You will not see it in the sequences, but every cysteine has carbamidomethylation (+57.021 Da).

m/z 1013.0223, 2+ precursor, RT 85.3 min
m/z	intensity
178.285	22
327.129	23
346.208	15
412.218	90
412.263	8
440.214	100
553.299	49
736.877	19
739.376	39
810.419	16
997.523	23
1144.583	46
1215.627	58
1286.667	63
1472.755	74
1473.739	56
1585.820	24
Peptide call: (-17.03)-QTNIIWAAFCAGHLIAQK
Assignment confidence: highly likely, 90%
Bonds covered: 8 of 17
Precursor neutral mass: 2024.030 Da
Order taken from the database: Q1-N3, C10-I15, A16-K18
Peak assignments: 346.208 -> y3, 997.523 -> y9, 1144.583 -> y10, 1215.627 -> y11, 1286.667 -> y12, 1472.755 -> y13, 736.877 -> y13(2+), 1585.820 -> y14, 327.129 -> b3, 440.214 -> b4, 553.299 -> b5, 739.376 -> b6, 810.419 -> b7, 412.218 -> a4

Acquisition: Sample source (organism): Mus musculus. Proteolysis was carried out with trypsin. Note that the data were acquired on Orbitrap Fusion Lumos with HCD fragmentation.